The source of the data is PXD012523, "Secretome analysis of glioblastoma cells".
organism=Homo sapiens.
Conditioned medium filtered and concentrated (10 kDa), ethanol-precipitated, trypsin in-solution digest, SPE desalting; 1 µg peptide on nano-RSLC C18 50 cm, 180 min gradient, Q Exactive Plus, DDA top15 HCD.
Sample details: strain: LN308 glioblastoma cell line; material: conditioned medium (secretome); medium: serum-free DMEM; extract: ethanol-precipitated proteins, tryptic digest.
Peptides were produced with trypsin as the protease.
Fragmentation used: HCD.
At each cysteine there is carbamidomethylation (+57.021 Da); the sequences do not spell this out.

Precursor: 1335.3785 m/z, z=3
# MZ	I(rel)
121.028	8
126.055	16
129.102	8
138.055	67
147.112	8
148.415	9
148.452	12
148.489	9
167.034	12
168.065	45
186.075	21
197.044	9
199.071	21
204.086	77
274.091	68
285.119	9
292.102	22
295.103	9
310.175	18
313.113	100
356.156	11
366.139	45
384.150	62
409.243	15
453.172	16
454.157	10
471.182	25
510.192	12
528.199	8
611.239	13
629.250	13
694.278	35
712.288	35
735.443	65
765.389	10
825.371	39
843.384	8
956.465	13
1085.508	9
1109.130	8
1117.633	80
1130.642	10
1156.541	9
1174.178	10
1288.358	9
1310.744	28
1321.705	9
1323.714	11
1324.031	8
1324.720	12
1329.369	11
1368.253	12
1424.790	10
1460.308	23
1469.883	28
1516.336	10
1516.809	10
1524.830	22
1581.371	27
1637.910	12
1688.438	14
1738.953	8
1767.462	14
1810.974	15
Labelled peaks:
- y1 +K, 147.112
- y2 +Y, 310.175
- y3 +V, 409.243
- y12, 1469.883
- y12 2+, 735.443
- y19 2+, 1117.633
- y20 2+ +L, 1174.178
- y22 2+ +CI, 1310.744
- y23 2+ +D, 1368.253
- y24 2+ +L, 1424.790
- y25 2+ +A, 1460.308
- y26 2+ +E, 1524.830
- y27 2+ +L, 1581.371
- y28 2+ +L, 1637.910
- y29 2+ +T, 1688.438
- y30 2+ +T, 1738.953
- y31 2+ +G, 1767.462
- y32 2+ +S, 1810.974
- y35 3+ +GNA, 1288.358
- b2 +[+26.0157]-DG, 199.071
- b3 +N, 313.113
- b4 +A, 384.150
- b5 +S, 471.182
- b6 +G, 528.199
- b7 +T, 629.250
- b9 +TL, 843.384
- b10 +L, 956.465
- b11 +E, 1085.508
- b12 +A, 1156.541
- y1-H2O, 129.102
- y19-NH3 2+, 1109.130
- b3-H2O, 295.103
- b4-H2O, 366.139
- b5-H2O, 453.172
- b5-NH3, 454.157
- b6-H2O, 510.192
- b7-H2O, 611.239
- b8-H2O, 712.288
- b9-H2O, 825.371
- a3, 285.119
- a4, 356.156
- precursor-H2O 3+, 1329.369
Proposed sequence: [+26.0157]-DGNASGTTLLEALDCILPPTRPTDKPLRLPLQDVYK (fairly confident, 90%)
Theoretical neutral mass: 4003.1089 Da; Backbone bonds with an ion: 20 of 35; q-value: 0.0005; Measured neutral mass: 4003.114 Da; Stretches of unproven order: C15-I16, P18-D24, K25-D33